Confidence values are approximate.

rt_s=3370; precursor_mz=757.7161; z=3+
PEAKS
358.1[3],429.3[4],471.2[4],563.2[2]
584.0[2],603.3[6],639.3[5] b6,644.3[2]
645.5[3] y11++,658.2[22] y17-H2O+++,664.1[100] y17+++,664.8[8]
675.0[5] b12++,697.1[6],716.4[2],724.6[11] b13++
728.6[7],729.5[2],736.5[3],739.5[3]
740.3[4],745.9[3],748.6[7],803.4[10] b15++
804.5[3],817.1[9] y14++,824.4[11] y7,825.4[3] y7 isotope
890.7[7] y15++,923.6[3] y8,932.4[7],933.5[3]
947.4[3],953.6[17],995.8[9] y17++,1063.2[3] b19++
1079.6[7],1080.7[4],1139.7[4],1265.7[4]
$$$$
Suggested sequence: (-17.03)-QAVPLM(+15.99)ITERPLVGTDM(+15.99)EQK (99%)
Modified residues: cyclisation to pyroglutamate on the N-terminus, oxidation on M6 and oxidation on M17
Chemical formula: C97H163N25O33S2
Theoretical neutral mass: 2270.1287 Da
Error: -1.0 ppm
Stretches of unproven order: Q1-V3, P4-L5, I7-E9, R10-L12, G14-T15, D16-Q19

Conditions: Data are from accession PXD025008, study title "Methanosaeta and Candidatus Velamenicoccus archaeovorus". Conditions of this sample: run type: fraction series; organism: Methanosaeta and Candidatus Velamenicoccus archaeovorus (enrichment culture); material: cells; medium: methanogenic medium with limonene as carbon source; extract: 10 000 S pellet (10kS cells); fraction: gel slice 01. Digestion was done with trypsin. MS2 spectra: CID, acquired on LTQ Orbitrap Velos. Fragment tolerance: 0.5 m/z.